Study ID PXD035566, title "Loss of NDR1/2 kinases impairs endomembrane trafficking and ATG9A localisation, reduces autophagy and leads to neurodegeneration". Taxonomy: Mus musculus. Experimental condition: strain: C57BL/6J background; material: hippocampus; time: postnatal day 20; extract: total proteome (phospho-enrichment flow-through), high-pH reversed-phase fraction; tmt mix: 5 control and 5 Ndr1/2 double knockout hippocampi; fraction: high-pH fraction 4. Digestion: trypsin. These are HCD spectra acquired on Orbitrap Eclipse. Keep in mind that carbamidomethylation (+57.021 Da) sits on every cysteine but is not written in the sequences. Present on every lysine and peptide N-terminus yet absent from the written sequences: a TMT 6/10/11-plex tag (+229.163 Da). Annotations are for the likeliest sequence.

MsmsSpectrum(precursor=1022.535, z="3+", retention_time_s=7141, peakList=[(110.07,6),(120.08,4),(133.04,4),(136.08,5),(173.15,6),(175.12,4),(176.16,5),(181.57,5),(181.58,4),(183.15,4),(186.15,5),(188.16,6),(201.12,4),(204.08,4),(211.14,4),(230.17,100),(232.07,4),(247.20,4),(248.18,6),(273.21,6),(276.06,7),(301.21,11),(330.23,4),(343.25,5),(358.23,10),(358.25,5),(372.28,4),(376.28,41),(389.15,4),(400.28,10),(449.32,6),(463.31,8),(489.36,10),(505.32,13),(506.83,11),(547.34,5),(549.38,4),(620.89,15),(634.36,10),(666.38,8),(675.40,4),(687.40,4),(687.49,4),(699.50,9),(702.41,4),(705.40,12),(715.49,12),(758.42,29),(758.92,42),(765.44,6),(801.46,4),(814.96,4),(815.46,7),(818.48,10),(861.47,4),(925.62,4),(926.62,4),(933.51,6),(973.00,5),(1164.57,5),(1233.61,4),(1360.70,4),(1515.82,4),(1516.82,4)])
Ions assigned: 376.28 y1 +K, 505.32 y2 +E, 634.36 y3 +E, 705.40 y4 +A, 818.48 y5 +L, 933.51 y6 +D, 1164.57 y8 +AC, 358.23 b1 +Q, 715.49 b2 +K, 358.25 b2++, 925.62 b4 +PI, 463.31 b4++, 506.83 b5++ +S, 620.89 b7++ +ID, 1515.82 b9 +CD, 758.42 b9++, 814.96 b10++ +L, 801.46 y5-NH3, 330.23 a1, 687.49 a2, 389.15 IDC internal, 133.04 imm(C(cam)), 230.17 cleaved tag, 758.92 b9++ M+1, 815.46 b10++ M+1, 926.62 b4 M+1, 1516.82 b9 M+1
Likeliest peptide: QKPISIDCDLLCACDLAEEK (0.99)
Modified residues: only the fixed ones; Molecular formula: C122[13C]12H224N29[15N]3O42S3; Theoretical neutral mass: 3064.5852 Da; Matched intensity: 65%; Bonds covered: 14 of 19; Taxon: Mus musculus; Order taken from the database: P3-I4, I6-D7, C8-D9, L11-C12, A13-C14